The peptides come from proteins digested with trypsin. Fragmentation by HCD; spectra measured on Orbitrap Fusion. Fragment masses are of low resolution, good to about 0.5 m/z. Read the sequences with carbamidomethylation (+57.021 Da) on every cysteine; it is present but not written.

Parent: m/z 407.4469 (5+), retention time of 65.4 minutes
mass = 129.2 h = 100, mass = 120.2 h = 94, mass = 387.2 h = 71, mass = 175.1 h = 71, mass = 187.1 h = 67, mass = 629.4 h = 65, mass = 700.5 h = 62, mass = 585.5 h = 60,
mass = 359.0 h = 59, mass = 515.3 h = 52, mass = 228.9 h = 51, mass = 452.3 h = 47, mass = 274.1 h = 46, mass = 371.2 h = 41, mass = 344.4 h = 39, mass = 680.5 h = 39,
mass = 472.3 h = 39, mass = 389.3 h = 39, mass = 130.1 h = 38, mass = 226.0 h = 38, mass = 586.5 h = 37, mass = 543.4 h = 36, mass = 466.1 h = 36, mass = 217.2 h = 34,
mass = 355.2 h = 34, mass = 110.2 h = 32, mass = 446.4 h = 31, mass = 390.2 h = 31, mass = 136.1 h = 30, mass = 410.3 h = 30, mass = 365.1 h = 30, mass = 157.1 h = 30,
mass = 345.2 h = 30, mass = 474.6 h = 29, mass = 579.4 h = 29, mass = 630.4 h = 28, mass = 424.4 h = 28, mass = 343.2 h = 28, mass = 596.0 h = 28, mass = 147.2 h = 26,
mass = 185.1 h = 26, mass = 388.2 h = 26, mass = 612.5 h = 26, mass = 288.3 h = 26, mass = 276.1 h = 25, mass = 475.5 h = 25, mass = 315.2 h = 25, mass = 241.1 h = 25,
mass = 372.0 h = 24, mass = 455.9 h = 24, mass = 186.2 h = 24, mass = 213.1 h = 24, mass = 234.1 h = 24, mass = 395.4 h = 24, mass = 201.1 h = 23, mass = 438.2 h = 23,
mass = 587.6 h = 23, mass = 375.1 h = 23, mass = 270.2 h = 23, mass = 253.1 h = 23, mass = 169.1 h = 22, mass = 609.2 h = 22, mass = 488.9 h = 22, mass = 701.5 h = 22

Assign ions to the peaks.
- 175.1: y1
- 274.1: y2
- 387.2: y3
- 515.3: y4
- 629.4: y5
- 315.2: y5^2
- 543.4: y9^2
- 371.2: b3
- 680.5: b6
- 596.0: b10^2
- 157.1: y1-H2O
- 187.1: a2
- 343.2: a3
- 388.2: y3 M+1
- 630.4: y5 M+1

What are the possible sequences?
TIRIPVHMIETINKIVR
Conf.: confident

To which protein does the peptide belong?
RNA polymerase sigma factor RpoD (rpoD, A0A2N9AYB8), residues 502 to 518.

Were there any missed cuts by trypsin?
2 (after R3 and K14).

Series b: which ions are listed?
b3, b6 and b10.